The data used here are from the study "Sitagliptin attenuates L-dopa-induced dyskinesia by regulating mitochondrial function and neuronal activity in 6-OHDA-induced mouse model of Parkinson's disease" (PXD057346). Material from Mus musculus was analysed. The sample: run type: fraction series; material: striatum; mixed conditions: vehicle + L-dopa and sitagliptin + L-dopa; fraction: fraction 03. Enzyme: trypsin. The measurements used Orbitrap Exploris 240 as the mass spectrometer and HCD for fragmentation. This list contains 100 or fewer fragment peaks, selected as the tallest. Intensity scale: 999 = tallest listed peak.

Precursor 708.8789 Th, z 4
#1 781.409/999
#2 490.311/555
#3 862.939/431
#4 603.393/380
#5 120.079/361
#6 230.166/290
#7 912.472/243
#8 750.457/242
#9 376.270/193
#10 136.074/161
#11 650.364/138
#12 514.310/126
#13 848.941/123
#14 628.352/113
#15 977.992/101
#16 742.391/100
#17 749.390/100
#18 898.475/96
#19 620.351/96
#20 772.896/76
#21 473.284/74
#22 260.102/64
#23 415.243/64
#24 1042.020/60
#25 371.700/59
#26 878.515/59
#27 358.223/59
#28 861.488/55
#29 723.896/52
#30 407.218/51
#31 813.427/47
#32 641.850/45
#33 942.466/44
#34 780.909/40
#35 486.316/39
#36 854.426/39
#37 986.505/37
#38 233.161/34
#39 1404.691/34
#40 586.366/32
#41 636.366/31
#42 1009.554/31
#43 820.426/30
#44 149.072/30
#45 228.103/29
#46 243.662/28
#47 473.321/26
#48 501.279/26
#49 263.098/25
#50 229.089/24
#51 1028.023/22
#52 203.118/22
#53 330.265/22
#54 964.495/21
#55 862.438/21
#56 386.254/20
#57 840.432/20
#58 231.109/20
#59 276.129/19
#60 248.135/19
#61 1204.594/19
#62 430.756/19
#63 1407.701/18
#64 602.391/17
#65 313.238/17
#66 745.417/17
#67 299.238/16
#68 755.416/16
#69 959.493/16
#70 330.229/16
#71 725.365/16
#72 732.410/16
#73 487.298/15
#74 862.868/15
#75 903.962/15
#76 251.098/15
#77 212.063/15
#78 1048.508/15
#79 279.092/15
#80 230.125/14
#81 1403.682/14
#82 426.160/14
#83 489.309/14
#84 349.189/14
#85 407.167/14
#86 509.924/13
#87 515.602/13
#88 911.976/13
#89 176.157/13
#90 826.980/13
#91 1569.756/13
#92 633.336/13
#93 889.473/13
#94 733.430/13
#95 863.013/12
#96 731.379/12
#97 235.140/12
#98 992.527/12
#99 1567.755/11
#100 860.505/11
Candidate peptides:
#1 [+229.1629]-QGVNNAEK[+229.1629]FDYVMQFLNK[+229.1629], 99%
Modified residues: a TMT 6/10/11-plex tag on the N-terminus, a TMT 6/10/11-plex tag on K8 and a TMT 6/10/11-plex tag on K18
Elemental formula: C120[13C]12H205N28[15N]3O35S
Calculated mass: 2831.5249 Da
Precursor error: -13.5 ppm
Explained intensity: 82%
Bond coverage: 17 of 17
From protein: Glutaminase kidney isoform, mitochondrial (Gls, D3Z7P3)
Residues: 352-369
Taxon: Mus musculus
Order not fixed by the main ion series: none
Fragment annotation: y1+ at 376.270, y2+ at 490.311, y3+ at 603.393, y4+ at 750.457, y5+ at 878.515, y6+ at 1009.554, b1+ at 358.223, b2+ at 415.243, b3+ at 514.310, b4+ at 628.352, b5+ at 742.391, b6+ at 813.427, b7+ at 942.466, b8++ at 650.364, b9++ at 723.896, b10++ at 781.409, b11++ at 862.939, b12++ at 912.472, b13++ at 977.992, b14++ at 1042.020, y2-NH3+ at 473.284, y3-NH3+ at 586.366, y4-NH3+ at 733.430, y5-NH3+ at 861.488, y6-NH3+ at 992.527, b5-NH3+ at 725.365, b8-NH3++ at 641.850, b10-NH3++ at 772.896, b11-NH3++ at 854.426, b12-NH3++ at 903.962, a1+ at 330.229, a3+ at 486.316, internal NN at 229.089, internal QF-CO at 248.135, internal DY-CO at 251.098, internal MQ at 260.102, internal FD at 263.098, internal QF at 276.129, internal DY at 279.092, internal MQF at 407.167, internal FDY at 426.160, internal EK[+229.1629] at 487.298, internal K[+229.1629]FD at 620.351, internal EK[+229.1629]FD at 749.390, imm. F at 120.079, imm. Y at 136.074, whole tag at 230.166